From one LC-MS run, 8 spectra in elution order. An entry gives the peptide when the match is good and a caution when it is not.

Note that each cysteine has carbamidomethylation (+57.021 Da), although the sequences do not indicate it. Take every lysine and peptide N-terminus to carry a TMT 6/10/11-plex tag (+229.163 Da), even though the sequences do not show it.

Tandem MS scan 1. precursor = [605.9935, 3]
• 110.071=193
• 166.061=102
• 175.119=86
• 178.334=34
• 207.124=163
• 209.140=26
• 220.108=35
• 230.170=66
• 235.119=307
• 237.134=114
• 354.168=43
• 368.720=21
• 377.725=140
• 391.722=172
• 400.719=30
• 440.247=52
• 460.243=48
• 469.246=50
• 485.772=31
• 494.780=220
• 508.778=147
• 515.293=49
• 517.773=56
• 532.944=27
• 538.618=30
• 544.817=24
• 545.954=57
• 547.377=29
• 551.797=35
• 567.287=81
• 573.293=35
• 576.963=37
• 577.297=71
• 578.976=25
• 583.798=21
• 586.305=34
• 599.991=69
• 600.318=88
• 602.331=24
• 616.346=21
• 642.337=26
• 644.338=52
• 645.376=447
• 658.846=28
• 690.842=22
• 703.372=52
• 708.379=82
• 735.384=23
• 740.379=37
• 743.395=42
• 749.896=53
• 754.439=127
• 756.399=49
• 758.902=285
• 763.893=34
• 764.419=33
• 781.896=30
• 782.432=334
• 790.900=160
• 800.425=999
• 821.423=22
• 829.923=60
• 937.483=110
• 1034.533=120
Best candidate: no reliable match

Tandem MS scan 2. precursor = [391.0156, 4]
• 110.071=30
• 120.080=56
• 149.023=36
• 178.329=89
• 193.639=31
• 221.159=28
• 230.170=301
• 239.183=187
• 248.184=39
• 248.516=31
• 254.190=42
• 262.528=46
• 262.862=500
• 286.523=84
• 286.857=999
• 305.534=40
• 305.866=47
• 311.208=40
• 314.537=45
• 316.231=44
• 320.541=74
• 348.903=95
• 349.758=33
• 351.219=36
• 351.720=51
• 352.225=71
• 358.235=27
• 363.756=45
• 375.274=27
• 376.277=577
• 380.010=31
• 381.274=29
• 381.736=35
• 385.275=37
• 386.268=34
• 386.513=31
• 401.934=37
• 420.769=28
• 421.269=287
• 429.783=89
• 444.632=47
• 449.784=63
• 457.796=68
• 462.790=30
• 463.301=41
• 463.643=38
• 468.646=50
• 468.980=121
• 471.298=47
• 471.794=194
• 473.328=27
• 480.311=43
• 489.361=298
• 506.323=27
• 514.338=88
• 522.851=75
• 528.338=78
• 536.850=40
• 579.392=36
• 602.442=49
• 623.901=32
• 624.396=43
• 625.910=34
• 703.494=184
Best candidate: RDKTLLK
Probability: 70%
Competing matches: anything else, probability 30%
Peak identities: 193.639 b1^2, 230.170 cleaved tag, 286.857 b3^3, 320.541 b4^3, 358.235 b5^3, 376.277 y1, 386.268 b1, 386.513 p-18^4, 421.269 b3-17^2, 429.783 b3^2, 471.298 b4-18^2, 471.794 b4-17^2, 480.311 b4^2, 489.361 y2, 528.338 b5-17^2, 536.850 b5^2, 579.392 y6-18^2, 602.442 y3, 703.494 y4

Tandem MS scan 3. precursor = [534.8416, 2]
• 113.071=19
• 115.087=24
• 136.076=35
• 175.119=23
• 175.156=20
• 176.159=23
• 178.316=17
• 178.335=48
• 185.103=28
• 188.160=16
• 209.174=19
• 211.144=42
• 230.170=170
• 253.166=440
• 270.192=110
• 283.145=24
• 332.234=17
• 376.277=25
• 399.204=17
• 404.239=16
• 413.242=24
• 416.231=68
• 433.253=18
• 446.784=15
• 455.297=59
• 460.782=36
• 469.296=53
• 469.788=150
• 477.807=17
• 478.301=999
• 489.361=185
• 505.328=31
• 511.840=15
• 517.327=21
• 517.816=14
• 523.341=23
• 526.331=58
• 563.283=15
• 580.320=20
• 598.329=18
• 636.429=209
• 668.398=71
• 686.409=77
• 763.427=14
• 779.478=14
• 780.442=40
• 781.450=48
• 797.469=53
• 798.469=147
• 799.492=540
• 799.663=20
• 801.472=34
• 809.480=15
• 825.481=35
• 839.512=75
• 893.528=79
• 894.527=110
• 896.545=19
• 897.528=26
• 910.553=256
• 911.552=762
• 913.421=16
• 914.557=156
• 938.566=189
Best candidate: no reliable match

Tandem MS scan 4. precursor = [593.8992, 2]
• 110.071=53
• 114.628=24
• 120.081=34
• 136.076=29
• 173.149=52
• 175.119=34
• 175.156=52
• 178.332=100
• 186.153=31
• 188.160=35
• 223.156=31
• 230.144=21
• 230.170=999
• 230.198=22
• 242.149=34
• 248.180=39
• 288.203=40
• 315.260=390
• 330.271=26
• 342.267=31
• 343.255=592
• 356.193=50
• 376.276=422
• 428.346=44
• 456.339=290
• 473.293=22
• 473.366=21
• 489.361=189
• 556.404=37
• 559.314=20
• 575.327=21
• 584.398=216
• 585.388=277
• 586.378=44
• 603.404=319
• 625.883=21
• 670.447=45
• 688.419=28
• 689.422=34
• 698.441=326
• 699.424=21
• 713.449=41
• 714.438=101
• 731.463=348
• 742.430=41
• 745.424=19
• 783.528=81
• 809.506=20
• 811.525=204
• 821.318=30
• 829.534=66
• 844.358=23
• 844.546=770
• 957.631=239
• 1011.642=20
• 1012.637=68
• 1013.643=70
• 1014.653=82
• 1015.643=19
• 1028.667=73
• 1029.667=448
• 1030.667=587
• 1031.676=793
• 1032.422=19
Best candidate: unidentified

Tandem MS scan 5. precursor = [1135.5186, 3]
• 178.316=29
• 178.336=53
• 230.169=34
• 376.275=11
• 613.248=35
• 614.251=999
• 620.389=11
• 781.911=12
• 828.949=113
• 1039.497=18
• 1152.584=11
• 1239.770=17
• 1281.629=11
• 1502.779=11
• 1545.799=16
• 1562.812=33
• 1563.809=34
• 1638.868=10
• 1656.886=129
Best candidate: no confident match

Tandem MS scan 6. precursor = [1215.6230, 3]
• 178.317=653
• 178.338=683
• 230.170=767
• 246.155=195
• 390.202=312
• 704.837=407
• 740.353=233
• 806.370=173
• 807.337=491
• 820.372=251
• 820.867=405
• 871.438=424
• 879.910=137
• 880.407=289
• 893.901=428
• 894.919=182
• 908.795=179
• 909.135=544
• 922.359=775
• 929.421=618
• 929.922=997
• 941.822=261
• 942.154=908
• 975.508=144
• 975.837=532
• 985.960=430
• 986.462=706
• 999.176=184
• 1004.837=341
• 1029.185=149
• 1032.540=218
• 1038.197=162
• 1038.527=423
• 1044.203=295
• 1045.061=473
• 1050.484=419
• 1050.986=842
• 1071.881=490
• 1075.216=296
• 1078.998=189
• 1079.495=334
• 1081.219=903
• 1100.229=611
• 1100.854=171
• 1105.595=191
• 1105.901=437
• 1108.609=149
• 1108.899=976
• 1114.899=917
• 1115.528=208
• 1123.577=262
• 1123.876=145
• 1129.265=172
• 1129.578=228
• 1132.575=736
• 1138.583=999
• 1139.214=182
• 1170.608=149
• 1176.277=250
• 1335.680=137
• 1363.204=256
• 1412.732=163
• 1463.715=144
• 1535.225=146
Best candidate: no confident match

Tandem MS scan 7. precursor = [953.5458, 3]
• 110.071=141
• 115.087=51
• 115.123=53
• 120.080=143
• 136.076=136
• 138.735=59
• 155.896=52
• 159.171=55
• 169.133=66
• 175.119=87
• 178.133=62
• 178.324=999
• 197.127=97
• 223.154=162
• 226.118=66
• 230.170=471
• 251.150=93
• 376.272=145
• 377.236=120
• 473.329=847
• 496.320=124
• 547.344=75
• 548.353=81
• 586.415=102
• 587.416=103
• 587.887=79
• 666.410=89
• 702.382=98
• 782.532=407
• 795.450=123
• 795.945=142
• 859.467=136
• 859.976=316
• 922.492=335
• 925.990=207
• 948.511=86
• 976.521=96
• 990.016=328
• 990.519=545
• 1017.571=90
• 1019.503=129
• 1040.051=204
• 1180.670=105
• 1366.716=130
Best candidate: FVASKPLEEEEMEVPVLPK
Probability: 90%
Competing matches: none
Peak identities: 120.080 imm F, 230.170 cleaved tag, 376.272 y1, 377.236 b1, 473.329 y2, 496.320 b5^2, 547.344 b3, 586.415 y3, 782.532 y5, 859.467 b11^2, 925.990 y14-17^2

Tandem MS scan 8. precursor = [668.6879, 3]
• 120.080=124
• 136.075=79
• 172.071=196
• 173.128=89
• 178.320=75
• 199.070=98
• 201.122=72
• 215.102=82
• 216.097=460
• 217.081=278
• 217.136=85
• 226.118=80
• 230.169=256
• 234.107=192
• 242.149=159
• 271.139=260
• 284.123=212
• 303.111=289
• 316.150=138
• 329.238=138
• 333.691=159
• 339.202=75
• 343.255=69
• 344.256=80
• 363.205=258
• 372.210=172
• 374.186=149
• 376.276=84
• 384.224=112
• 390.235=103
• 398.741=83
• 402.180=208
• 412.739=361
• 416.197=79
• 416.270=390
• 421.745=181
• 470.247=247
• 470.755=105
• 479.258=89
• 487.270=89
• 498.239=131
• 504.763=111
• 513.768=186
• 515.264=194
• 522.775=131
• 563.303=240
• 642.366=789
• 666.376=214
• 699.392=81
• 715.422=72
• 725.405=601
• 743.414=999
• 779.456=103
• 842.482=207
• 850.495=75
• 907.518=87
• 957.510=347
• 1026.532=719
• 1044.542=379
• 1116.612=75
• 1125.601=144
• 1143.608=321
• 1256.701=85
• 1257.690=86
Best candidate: unknown

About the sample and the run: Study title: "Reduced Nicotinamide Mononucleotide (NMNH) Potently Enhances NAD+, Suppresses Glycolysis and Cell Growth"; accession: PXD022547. The sample was sourced from Homo sapiens. The sample: material: cultured cells. The sample was digested using trypsin. The instrument in this experiment was Orbitrap Fusion Lumos; ions were fragmented by HCD.